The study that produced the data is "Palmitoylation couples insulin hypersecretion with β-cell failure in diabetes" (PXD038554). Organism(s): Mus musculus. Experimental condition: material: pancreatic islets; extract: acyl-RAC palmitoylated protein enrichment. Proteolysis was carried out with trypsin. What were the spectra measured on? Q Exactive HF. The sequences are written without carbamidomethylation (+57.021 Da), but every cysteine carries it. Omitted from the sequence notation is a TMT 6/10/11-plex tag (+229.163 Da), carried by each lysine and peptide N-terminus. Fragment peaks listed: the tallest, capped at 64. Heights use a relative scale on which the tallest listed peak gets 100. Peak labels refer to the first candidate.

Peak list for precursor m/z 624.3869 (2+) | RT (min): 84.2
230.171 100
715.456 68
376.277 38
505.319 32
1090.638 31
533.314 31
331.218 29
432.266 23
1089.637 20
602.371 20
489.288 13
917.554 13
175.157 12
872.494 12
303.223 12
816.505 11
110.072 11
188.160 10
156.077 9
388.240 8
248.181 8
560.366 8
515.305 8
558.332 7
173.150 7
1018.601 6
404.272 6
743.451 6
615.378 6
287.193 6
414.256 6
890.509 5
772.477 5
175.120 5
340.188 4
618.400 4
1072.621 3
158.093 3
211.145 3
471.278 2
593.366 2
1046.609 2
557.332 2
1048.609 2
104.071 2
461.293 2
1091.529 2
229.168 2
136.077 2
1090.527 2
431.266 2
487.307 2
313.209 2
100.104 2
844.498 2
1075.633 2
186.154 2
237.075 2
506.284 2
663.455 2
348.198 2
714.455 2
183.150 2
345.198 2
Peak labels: int(PL-CO) (183.150); int(PL) (211.145); cleaved tag (230.171); a1 (303.223); b1 (331.218); int(PLE) (340.188); y1 (376.277); a2 (404.272); b2-H2O (414.256); b2 (432.266); y2-H2O (487.307); y2 (505.319); b3-H2O (515.305); b3 (533.314); prec-H2O++ (615.378); y3 (618.400); y4 (715.456); b5 (743.451); y5 (816.505); a6 (844.498); b6 (872.494); y6 (917.554)
Top hit: TTTPLEK, high
Precursor mass error: +4.3 ppm
Matched intensity: 63%
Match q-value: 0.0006
Species: Mus musculus
Precursor neutral mass: 1246.759 Da
Order taken from the database: none